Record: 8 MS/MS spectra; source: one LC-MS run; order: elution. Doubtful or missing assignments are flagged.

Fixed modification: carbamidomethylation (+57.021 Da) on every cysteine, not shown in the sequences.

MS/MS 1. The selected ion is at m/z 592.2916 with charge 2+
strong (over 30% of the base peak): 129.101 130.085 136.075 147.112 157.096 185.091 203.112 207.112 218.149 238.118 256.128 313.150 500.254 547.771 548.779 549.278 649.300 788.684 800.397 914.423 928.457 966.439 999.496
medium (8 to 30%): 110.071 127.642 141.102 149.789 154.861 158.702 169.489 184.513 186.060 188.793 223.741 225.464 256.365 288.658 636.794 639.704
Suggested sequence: SPAGAHQW[Dioxidation]VAK (85%)
Precursor error: -8.0 ppm
Species: Flavobacterium johnsoniae
Peak annotations: y1-18 129.101; a2 157.096; y9 999.496; y1 147.112; b2 185.091; y8 928.457; y10(2+) M+1 549.278; y1-17 130.085; y2 218.149; y10(2+) 548.779; y6 800.397; b9 966.439; b3-18 238.118; y9(2+) 500.254; b3 256.128; b7 649.300; b4 313.150; H immonium 110.071

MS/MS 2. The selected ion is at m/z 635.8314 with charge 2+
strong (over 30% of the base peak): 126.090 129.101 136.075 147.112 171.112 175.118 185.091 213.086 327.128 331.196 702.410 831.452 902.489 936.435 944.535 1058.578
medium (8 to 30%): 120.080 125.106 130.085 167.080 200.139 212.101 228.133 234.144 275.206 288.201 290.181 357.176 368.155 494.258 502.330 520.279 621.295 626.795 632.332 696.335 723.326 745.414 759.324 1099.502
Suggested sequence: [Delta:H(2)C(2)]-DANLEAENIKK (80%)
Peak annotations: b3 327.128; a2 185.091; y1-18 129.101; y7 831.452; b2 213.086; y1 147.112; y6 702.410; y8 944.535; y9 1058.578; y1-17 130.085; y2 275.206; int NL 228.133; int NLE 357.176; int NL-28 200.139; y4 502.330

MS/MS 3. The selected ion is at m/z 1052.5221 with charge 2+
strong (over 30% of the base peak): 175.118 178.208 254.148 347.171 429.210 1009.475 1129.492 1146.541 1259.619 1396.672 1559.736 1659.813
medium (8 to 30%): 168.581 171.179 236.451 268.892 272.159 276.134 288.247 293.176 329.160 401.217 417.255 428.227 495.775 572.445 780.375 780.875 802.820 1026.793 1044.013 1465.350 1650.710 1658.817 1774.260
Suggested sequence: QFAVVYHLHNW[Oxidation]FENKR (70%)
Peak annotations: y8 1146.541; y10 1396.672; y11 1559.736; y9 1259.619; b3 347.171; y7 1009.475; y1 175.118; y12 M+1 1659.813; b4-17 429.210; y8-17 1129.492; precursor-17(2+) 1044.013; y12 1658.817; y3 417.255; y11(2+) M+1 780.875; b2 276.134; b4-18 428.227; y11(2+) 780.375; b3-18 329.160

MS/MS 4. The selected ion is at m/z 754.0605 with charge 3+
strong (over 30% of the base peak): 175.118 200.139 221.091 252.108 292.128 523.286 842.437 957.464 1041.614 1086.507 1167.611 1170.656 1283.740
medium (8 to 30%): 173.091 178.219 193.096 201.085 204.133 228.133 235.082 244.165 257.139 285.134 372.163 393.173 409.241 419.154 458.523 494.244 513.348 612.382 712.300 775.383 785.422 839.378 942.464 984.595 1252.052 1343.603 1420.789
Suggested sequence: HNNGVIGM[Oxidation]HLEGPFLNPLKR as its M+1 isotope (90%)
Species: Flavobacterium johnsoniae
Peak annotations: y10 1170.656; y9 1041.614; y1 175.118; y11 1283.740; y3-17(2+) 200.139; b2 252.108; y8 984.595; b8-64 775.383; b8 839.378; b2-17 235.082; y12 1420.789; y4 513.348

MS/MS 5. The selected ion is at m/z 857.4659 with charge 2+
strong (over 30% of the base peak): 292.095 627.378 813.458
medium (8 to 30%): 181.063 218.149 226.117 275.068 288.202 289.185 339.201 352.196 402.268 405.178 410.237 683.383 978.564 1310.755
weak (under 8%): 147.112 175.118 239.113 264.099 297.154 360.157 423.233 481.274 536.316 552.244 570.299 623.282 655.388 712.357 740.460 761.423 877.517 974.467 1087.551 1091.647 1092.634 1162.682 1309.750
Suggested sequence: M[Dioxidation]QIFAITHLPQIAAK (90%)
Precursor error: -6.5 ppm
Species: Flavobacterium johnsoniae
Peak annotations: b2 292.095; y6 627.378; b3 405.178; int PQ 226.117; int LPQ 339.201; b2-17 275.068; y3 289.185; y9 978.564; y2 218.149; int PQIA 410.237; y12 M+1 1310.755; int ITH 352.196; y4 402.268; y8 877.517; y7 740.460; y11 1162.682; y1 147.112; y9-17(2+) 481.274; b5 623.282; b9 1087.551; y12 1309.750; y10 1091.647; a2 264.099; int TH 239.113; y12(2+) 655.388; b8 974.467; b4 552.244; int AITH 423.233

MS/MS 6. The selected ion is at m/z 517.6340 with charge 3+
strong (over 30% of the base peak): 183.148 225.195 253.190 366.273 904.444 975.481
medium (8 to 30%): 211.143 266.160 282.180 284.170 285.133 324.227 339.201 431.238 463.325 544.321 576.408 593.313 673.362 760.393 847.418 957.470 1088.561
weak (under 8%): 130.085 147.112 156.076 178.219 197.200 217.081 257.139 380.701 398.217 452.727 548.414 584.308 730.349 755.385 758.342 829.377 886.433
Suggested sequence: [Delta:H(2)C(2)]-IIIPLAGSSEIFHK (90%)
Precursor error: -4.3 ppm
Species: Flavobacterium johnsoniae
Peak annotations: a2 225.195; b2 253.190; b3 366.273; y9 975.481; int IP-28 183.148; y8 904.444; y2 284.170; int IP 211.143; y3 431.238; b4 463.325; y11(2+) 593.313; y6 760.393; int PLA 282.180; y4 544.321; y2-18 266.160; y10 1088.561; int FH 285.133; y7 847.418; b5 576.408; int IIP 324.227; y9-18 957.470; int PLAG 339.201; y5 673.362; y8(2+) 452.727; y1 147.112; y8-18 886.433; int IFH 398.217; a5 548.414; y6(2+) 380.701; int FH-28 257.139; int SE 217.081; y11-18(2+) 584.308; y1-17 130.085

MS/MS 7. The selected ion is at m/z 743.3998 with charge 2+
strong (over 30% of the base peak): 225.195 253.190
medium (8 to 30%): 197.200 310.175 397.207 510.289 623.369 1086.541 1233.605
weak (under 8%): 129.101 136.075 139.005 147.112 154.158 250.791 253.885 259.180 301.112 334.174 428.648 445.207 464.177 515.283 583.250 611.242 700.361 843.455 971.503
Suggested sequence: [Delta:H(2)C(2)]-ILFDQGYILSYK (85%)
Precursor error: -4.4 ppm
Species: Flavobacterium johnsoniae
Peak annotations: a2 225.195; b2 253.190; y4 510.289; y10 1233.605; y3 397.207; y9 1086.541; y2 310.175; y5 623.369; b6 700.361; int GYI 334.174; y7 843.455; int DQGY 464.177; y1 147.112; b4 515.283; Y immonium 136.075; y1-18 129.101; int DQG 301.112

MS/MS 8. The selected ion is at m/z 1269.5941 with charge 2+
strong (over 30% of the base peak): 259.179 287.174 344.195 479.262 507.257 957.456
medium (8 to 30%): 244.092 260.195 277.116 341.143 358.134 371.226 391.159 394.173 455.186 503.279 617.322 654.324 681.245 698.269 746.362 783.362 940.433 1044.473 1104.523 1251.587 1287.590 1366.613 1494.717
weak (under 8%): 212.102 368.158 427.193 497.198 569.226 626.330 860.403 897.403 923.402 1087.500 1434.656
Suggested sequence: [Delta:H(2)C(2)]-LFGYFENFKDFFPNENNELK (90%)
Precursor error: -6.6 ppm
Species: Flavobacterium johnsoniae
Peak annotations: y8 957.456; b3 344.195; a2 259.179; a4 479.262; b4 507.257; b2 287.174; y9 1104.523; b6 783.362; y8-17 940.433; int PNENNE 698.269; b5 654.324; y2 260.195; y11 1366.613; y10 1251.587; b10 1287.590; y5 617.322; int FEN 391.159; int FE 277.116; y12 1494.717; y6 746.362; b8 1044.473; int PNEN 455.186; int NEN 358.134; int EN 244.092; int PNE 341.143; y3-18 371.226; y4 503.279; int FGY 368.158; y9-17 1087.500; int PN 212.102; b7 897.403; y7 860.403; a5 626.330; int GYFE 497.198; int PNENN 569.226; b11 1434.656

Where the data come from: The sample was sourced from Flavobacterium johnsoniae UW101. Conditions of this sample: strain: UW101; material: soluble fraction; extract: SDS-PAGE gel bands, trypsin digest. Protease for the digest: trypsin. Acquisition instrument: Orbitrap Fusion Lumos.